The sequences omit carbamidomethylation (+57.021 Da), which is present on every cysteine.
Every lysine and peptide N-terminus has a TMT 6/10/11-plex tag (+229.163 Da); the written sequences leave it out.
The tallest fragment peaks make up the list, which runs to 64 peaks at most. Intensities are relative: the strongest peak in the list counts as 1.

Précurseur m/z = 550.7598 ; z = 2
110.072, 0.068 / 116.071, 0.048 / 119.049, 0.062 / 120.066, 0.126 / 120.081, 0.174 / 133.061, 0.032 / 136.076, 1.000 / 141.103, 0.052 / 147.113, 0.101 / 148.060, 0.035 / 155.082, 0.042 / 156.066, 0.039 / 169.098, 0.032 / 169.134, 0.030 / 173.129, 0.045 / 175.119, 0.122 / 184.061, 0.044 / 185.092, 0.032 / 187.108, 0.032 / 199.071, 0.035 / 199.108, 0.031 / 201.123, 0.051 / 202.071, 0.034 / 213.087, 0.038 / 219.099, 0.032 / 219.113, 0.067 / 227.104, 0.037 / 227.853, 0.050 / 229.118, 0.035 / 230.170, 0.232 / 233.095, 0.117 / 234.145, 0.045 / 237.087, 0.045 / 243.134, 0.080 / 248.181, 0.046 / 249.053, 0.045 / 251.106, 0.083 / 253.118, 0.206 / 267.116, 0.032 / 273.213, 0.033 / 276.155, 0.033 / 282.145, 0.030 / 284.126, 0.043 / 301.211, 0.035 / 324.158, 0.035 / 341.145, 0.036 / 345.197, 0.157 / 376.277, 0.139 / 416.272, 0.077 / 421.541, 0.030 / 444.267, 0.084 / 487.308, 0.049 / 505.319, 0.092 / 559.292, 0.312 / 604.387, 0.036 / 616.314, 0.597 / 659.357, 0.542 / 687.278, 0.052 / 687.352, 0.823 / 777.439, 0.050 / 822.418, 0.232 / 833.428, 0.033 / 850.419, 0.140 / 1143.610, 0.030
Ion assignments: y1 +T at 120.066, y2 +M at 251.106, b1 +D at 345.197, b2 +V at 444.267, b3 +D at 559.292, b4 +G at 616.314, b5 +A at 687.352, b6 +Y at 850.419, y2-18 at 233.095, a2 at 416.272, a5 at 659.357, a6 at 822.418, Y immonium at 136.076, tag ion at 230.170
Likeliest peptide: DVDGAYMT
Confidence: firm, 99%
Also possible: none
Modifications: only the fixed ones; Elemental formula: C44[13C]4H74N9[15N]O17S; Monoisotopic mass: 1099.5059 Da; Precursor error: -0.7 ppm; Matched intensity: 63%; Bond coverage: 7 of 7; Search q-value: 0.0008; Protein: Keratin, type II cytoskeletal 1 (KRT1, P04264); Location: 290-297; Neutral mass: 1099.505 Da; Order not fixed by the main ion series: none

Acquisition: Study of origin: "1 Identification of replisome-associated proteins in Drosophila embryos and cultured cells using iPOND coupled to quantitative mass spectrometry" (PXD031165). Biological source: Drosophila melanogaster. Sample details: extract: iPOND streptavidin pull-down of EdU-labelled nascent chromatin; multiplexed conditions: EdU pulse and thymidine chase replicates. The digest was prepared with trypsin. Fragmentation by HCD.